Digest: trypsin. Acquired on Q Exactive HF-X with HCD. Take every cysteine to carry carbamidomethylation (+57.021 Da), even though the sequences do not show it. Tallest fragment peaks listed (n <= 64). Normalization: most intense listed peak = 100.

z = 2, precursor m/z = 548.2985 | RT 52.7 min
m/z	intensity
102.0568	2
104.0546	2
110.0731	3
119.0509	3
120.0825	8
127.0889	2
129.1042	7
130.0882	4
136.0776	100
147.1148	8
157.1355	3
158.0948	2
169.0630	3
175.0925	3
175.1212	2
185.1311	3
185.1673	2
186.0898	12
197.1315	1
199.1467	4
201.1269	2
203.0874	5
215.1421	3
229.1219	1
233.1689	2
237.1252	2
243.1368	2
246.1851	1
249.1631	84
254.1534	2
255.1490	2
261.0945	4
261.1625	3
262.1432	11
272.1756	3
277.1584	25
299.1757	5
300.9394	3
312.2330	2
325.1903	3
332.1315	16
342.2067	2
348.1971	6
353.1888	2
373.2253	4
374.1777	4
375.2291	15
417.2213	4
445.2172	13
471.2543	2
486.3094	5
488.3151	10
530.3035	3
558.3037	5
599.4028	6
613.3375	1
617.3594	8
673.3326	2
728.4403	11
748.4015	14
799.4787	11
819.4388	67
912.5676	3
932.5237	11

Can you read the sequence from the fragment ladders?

For the precursor at m/z 548.2985 in charge state 2+, the neutral mass is 1094.582 Da.

Here is the y series, read from the C-terminus and starting from water plus a proton (19.018):
y1 147.1148: +128.0970 = K
y2 262.1432: +115.0284 = D
y3 375.2291: +113.0859 = L/I
y4 488.3151: +113.0860 = L/I
y5 617.3594: +129.0443 = E
y6 748.4015: +131.0421 = M
y7 819.4388: +71.0373 = A
y8 932.5237: +113.0849 = L/I
Delta mass, final y ion to intact peptide (MH+): 163.07 = Y

Stepping through the b ions from the N-terminus, beginning from a proton (1.007):
b2 277.1584: +276.1511 = a gap that may be L/I + Y (this step gives no order)
b3 348.1971: +71.0387 = A

The assignment is YLAMEILDK, and calculation gives its mass as 1094.568 Da. These steps cannot tell L from I.

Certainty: near certain
Peak annotations: 102.0568 = imm. E, 104.0546 = imm. M, 129.1042 = y1-H2O, 130.0882 = y1-NH3, 136.0776 = imm. Y, 147.1148 = y1, 157.1355 = int. LA-CO, 175.0925 = int. AM-CO, 185.1311 = int. LA, 201.1269 = int. LD-CO, 203.0874 = int. AM, 215.1421 = int. EI-CO, 229.1219 = int. LD, 243.1368 = int. EI, 249.1631 = a2, 261.0945 = int. ME, 262.1432 = y2, 277.1584 = b2, 332.1315 = int. AME, 342.2067 = int. ILD, 348.1971 = b3, 374.1777 = int. MEI, 375.2291 = y3, 445.2172 = int. LAME, 471.2543 = int. EILD, 488.3151 = y4, 617.3594 = y5, 748.4015 = y6, 819.4388 = y7, 932.5237 = y8